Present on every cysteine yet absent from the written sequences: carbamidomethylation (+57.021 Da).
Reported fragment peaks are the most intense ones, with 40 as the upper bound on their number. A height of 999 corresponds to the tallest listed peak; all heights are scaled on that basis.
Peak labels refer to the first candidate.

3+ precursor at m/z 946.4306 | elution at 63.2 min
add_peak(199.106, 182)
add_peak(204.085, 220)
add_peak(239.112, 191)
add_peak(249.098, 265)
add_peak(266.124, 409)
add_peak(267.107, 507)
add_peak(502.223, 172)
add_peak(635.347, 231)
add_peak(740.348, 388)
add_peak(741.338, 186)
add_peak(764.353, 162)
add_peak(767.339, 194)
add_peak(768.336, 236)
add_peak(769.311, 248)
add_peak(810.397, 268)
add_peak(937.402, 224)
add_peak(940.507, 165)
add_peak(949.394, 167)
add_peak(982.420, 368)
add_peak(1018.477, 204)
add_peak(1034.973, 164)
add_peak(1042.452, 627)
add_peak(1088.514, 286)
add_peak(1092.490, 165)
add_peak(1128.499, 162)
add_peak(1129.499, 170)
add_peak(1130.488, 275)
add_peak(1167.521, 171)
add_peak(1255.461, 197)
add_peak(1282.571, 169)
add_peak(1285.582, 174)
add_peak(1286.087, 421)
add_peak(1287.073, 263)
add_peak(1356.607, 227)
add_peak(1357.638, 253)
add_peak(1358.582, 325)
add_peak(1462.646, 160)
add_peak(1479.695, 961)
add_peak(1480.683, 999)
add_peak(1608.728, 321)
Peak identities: int. PT (199.11) | a2 (239.11) | b2-H2O (249.10) | b2 (267.11) | y12++ (740.35) | b6 (769.31) | y6 (810.40) | b8-H2O (949.39) | y17++ (1034.97) | b9 (1130.49) | y21++ (1286.09) | b11 (1358.58) | y12-NH3 (1462.65) | y12 (1479.70) | y13 (1608.73)
Possible peptides:
- HQ[Deamidated]PQ[Deamidated]EFPTYVEPTNDEICEAFRK | 55%
- HQPQ[Deamidated]EFPTYVEPTNDEICEAFRK with an M+1 precursor | 30%
The extra dalton could be deamidation or an isotope peak.

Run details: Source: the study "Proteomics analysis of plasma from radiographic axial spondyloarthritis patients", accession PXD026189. The sample material stems from Homo sapiens. Conditions of this sample: material: depleted plasma; treatment: adalimumab; clinical group: axial spondyloarthritis, non-responder. Protease: trypsin. Analysis was carried out on Q Exactive HF.